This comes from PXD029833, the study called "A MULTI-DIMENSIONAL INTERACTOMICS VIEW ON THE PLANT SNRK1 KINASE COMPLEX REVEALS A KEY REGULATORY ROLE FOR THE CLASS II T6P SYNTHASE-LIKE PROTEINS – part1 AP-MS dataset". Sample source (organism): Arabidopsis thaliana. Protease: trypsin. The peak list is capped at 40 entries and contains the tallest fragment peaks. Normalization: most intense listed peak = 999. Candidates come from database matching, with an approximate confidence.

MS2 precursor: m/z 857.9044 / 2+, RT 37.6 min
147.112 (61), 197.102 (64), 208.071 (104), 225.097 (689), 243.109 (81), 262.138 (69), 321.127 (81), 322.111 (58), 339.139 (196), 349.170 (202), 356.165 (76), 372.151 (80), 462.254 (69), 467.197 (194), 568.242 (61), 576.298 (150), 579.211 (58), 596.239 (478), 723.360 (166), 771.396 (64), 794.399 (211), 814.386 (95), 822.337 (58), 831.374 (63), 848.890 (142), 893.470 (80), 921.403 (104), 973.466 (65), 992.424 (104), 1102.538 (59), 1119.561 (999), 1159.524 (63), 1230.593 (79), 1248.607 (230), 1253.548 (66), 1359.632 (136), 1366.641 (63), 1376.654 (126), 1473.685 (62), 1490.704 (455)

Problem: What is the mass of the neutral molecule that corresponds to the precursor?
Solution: Multiplying (m/z − 1.00728) by 2 gives a neutral mass of 1713.794 Da.

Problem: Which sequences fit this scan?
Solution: SHNQEPEVAFNISDK (99%)

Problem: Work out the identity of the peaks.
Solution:
147.112 → y1
197.102 → a2
225.097 → b2
243.109 → int. NQ
262.138 → y2
321.127 → b3-H2O
322.111 → b3-NH3
339.139 → b3
349.170 → y3
372.151 → int. NQE
462.254 → y4
467.197 → b4
568.242 → a5
576.298 → y5
579.211 → b5-NH3
596.239 → b5
723.360 → y6
794.399 → y7
814.386 → y14++
822.337 → b7
848.890 → prec-H2O++
893.470 → y8
921.403 → b8
1102.538 → y10-NH3
1119.561 → y10
1230.593 → y11-H2O
1248.607 → y11
1253.548 → b11
1359.632 → y12-NH3
1366.641 → b12
1376.654 → y12
1473.685 → y13-NH3
1490.704 → y13

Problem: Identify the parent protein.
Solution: A_IG002N01.4 protein (A_IG002N01.4, O04604), residues 788 to 802 (not unique: other genes encoding it, 6).

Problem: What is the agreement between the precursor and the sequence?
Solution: The mass error is -0.9 ppm, as the calculated m/z is 857.9052.

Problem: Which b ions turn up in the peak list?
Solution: b2, b3, b4, b5, b7, b8, b11 and b12.